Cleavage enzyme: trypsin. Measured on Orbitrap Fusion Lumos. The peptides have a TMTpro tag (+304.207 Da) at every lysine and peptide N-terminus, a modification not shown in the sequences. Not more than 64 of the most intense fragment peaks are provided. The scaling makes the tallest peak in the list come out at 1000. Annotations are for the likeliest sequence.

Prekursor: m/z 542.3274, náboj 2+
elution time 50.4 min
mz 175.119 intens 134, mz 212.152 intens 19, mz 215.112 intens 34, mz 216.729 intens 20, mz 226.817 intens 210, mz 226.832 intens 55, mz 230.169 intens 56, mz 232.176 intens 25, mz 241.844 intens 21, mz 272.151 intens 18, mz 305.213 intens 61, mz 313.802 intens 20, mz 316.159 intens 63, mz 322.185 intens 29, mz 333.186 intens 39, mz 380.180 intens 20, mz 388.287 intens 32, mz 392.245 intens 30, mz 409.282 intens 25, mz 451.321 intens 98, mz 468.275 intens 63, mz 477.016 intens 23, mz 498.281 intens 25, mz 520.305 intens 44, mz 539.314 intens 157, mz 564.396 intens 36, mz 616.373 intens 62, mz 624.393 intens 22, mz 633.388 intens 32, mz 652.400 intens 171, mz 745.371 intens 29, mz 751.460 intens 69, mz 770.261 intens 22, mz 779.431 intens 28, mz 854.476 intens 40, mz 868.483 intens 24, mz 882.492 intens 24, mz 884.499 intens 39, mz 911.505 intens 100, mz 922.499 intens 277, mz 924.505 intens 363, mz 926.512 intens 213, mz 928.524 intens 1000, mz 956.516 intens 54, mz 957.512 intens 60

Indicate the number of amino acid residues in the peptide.
It has 7 residues.

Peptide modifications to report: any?
No, none to report.

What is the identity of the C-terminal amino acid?
Arginine, written R.

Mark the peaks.
175.12 (y(1)+ +R), 333.19 (y(3)+ +TG), 616.37 (y(6)+ +AIV), 468.28 (b(1)+ +Y), 539.31 (b(2)+ +A), 652.40 (b(3)+ +I), 751.46 (b(4)+ +V), 215.11 (y(2)-NH3+), 316.16 (y(3)-NH3+), 624.39 (a(3)+), 305.21 (tag ion)

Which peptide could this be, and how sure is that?
YAIVTGR, 90%